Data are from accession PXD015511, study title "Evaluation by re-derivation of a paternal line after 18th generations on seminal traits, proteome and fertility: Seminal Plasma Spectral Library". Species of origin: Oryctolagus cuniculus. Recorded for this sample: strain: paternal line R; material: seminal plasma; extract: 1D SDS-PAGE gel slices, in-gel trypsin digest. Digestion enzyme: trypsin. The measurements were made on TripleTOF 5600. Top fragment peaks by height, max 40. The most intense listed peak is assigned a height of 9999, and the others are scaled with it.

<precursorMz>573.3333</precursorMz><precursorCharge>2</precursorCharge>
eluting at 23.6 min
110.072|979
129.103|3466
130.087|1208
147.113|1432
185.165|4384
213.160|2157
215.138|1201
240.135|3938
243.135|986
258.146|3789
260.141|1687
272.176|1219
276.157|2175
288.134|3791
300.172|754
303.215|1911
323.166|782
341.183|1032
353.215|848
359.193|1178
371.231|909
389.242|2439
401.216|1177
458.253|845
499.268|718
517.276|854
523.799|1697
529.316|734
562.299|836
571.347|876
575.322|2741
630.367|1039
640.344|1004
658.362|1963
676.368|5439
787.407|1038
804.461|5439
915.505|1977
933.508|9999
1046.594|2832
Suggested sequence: VLEKTWLEK
Confidence: near certain, 99%
Formula: C54H88N12O15 | Monoisotopic mass: 1144.6492 Da | Precursor mass error: +2.5 ppm | Bond coverage: 8 of 8 | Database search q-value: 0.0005 | Source protein: TRPM8 channel-associated factor 3 (LOC100358868, G1SF28) | Observed mass: 1144.652 Da
Fragment assignments:
129.103  y1-H2O
130.087  y1-NH3
147.113  y1
185.165  a2
213.160  b2
215.138  int(LE-CO)
243.135  int(LE)
258.146  y2-H2O
260.141  int(TW-CO)
272.176  int(WL-CO)
276.157  y2
288.134  int(TW)
300.172  int(WL)
341.183  int(EKT-H2O)
359.193  int(EKT)
371.231  y3-H2O
389.242  y3
458.253  y7-H2O++
523.799  y8++
529.316  int(KTWL)
571.347  b5
575.322  y4
658.362  y5-H2O
676.368  y5
804.461  y6
915.505  y7-H2O
933.508  y7
1046.594  y8